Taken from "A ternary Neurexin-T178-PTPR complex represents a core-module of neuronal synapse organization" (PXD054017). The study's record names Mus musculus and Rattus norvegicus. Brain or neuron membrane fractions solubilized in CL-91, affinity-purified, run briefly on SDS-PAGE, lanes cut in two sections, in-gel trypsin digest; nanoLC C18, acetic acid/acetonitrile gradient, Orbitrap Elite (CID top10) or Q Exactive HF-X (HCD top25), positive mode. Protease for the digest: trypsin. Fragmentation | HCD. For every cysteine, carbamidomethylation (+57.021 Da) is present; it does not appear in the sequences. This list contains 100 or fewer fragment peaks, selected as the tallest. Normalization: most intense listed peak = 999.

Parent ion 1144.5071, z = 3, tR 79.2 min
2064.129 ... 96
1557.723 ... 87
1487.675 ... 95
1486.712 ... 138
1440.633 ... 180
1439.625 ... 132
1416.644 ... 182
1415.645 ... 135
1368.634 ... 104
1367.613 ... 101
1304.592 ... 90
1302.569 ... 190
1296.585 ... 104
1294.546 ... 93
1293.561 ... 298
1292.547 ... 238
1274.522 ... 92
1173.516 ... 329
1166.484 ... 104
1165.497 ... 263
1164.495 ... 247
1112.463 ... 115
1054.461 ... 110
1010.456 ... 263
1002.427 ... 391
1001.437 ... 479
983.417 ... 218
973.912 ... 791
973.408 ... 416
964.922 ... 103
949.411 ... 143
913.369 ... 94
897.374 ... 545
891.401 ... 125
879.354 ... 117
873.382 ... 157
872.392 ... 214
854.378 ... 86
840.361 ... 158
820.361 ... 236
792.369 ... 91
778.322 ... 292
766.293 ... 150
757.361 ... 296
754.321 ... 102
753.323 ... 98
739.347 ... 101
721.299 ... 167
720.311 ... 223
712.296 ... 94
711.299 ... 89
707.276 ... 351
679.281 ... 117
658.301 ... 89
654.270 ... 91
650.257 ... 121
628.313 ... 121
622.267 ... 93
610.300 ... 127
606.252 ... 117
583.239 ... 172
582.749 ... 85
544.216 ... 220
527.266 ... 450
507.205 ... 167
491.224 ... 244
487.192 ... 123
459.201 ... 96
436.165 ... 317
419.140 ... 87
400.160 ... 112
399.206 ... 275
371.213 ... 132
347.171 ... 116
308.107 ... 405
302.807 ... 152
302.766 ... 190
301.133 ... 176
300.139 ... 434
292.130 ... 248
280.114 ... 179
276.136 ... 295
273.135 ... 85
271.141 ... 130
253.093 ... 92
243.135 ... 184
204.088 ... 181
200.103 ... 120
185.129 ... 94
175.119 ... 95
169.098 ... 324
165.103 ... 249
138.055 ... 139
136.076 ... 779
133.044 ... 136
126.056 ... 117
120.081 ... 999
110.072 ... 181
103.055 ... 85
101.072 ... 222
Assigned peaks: y_4 at 491.22; y_5 +D at 606.25; y_6 +F at 753.32; y_7 +S at 840.36; y_8 +G at 897.37; y_9 +L at 1010.46; y_10 +Y at 1173.52; y_11 +E at 1302.57; y_12 +L at 1415.65; y_13 +A at 1486.71; y_14 +A at 1557.72; b_2 +PA at 169.10; b_3 +M at 300.14; b_4 +V at 399.21; b_5 +Q at 527.27; b_6 +T at 628.31; b_7 +E at 757.36; b_8 +D at 872.39; b_9 +E at 1001.44; b_10 +Y at 1164.50; b_11 +Q at 1292.55; b_12 +F at 1439.63; y_8-H2O at 879.35; b_6-H2O at 610.30; b_7-H2O at 739.35; b_8-H2O at 854.38; b_9-H2O at 983.42; b_11-H2O at 1274.52; a_4 at 371.21; int. AL at 185.13; int. QA at 200.10; int. LE at 243.14; int. DH at 253.09; int. QAA at 271.14; int. HY-CO at 273.14; int. QF at 276.14; int. FC-CO at 280.11; int. YQ at 292.13; int. HY at 301.13; int. FC at 308.11; int. FQA at 347.17; int. FDH at 400.16; int. QFC at 436.17; int. SFDH at 487.19; int. CFQA at 507.21; int. QFCF at 583.24; immonium Q at 101.07; immonium H at 110.07; immonium F at 120.08; immonium C(cam) at 133.04; immonium Y at 136.08; b_10 iso1 at 1165.50; b_11 iso1 at 1293.56; y_12 iso1 at 1416.64; b_12 iso1 at 1440.63
Interpretation: PAMVQTEDEYQFCFQAALEYLGSFDHYAT
Posterior probability: 0.99
Modifications: only the fixed ones; Chemical formula: C155H215N35O50S2; Monoisotopic mass: 3430.4798 Da; Precursor mass error: +5.7 ppm; Share of listed intensity explained: 64%; Bond coverage: 22 of 28; Neutral mass: 3430.499 Da